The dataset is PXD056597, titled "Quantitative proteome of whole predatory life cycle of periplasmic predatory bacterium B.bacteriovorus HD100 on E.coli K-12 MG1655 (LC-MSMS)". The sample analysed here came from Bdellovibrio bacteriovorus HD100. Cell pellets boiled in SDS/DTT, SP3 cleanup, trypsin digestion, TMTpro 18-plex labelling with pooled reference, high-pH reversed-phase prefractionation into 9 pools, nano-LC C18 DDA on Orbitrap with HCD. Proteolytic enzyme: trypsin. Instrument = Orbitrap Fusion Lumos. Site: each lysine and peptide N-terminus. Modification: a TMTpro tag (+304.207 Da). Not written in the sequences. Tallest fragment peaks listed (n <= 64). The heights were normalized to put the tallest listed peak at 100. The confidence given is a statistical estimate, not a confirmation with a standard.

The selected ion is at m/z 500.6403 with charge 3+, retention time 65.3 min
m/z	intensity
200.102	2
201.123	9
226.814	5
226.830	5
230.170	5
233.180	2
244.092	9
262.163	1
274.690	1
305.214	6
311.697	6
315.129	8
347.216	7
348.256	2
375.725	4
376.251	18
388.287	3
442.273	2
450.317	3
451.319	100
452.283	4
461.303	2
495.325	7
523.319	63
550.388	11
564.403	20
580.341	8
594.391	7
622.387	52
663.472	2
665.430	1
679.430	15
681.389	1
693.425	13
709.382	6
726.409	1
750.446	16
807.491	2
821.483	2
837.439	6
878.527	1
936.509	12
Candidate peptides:
  AFVAGADIK (prob. 99%)
PTMs: only the fixed ones; Formula: C57[13C]14H116N12[15N]4O18; Calculated mass: 1498.9005 Da; Matched intensity: 79%; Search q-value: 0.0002; Protein: Uncharacterized protein (Bd1852, Q6MLZ9)
Ion assignments: {"200.10": "internal AGA", "244.09": "internal GAD", "305.21": "tag ion", "315.13": "internal AGAD", "348.26": "a(1)", "376.25": "b(1)", "451.32": "y(1)", "495.33": "a(2)", "523.32": "b(2)", "564.40": "y(2)", "594.39": "a(3)", "622.39": "b(3)", "665.43": "a(4)", "679.43": "y(3)", "693.43": "b(4)", "750.45": "b(5)", "807.49": "y(5)", "821.48": "b(6)", "878.53": "y(6)", "936.51": "b(7)"}